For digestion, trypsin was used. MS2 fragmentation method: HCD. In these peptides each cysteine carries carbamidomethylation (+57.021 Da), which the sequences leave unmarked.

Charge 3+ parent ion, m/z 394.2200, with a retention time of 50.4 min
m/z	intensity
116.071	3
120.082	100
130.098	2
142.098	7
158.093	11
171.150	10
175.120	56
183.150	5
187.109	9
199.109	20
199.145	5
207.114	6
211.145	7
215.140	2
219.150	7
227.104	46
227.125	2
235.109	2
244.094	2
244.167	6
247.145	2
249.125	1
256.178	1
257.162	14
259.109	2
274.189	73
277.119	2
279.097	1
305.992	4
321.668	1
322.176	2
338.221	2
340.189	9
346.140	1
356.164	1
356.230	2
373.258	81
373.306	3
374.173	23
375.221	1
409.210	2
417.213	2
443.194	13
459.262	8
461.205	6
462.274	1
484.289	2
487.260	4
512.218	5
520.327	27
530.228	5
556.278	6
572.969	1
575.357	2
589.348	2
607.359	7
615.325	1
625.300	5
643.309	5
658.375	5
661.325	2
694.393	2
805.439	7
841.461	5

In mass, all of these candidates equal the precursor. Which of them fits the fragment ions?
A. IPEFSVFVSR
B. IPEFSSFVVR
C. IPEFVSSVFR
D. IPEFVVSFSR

B

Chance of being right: 99%
Explained peaks: 120.08 -> Imm-F, 373.26 -> y3+, 274.19 -> y2+, 175.12 -> y1+, 227.10 -> int. PE, 520.33 -> y4+, 374.17 -> int. PEF, 199.11 -> int. PE-CO, 257.16 -> y2-NH3+, 158.09 -> y1-NH3+, 171.15 -> int. VV-CO, 340.19 -> b3+, 459.26 -> a4+, 211.15 -> b2+, 219.15 -> int. FV-CO, 607.36 -> y5+, 556.28 -> b5-H2O+, 207.11 -> int. FS-CO, 461.21 -> int. PEFS, 643.31 -> b6-H2O+, 199.15 -> int. VV, 183.15 -> a2+, 841.46 -> y7+, 487.26 -> b4+, 356.23 -> y3-NH3+, 259.11 -> int. EF-H2O, 322.18 -> b3-H2O+, 247.15 -> int. FV, 694.39 -> y6+, 661.33 -> b6+, 235.11 -> int. FS, 589.35 -> y5-H2O+, 277.12 -> int. EF, 356.16 -> int. PEF-H2O, 249.13 -> int. EF-CO, 256.18 -> y2-H2O+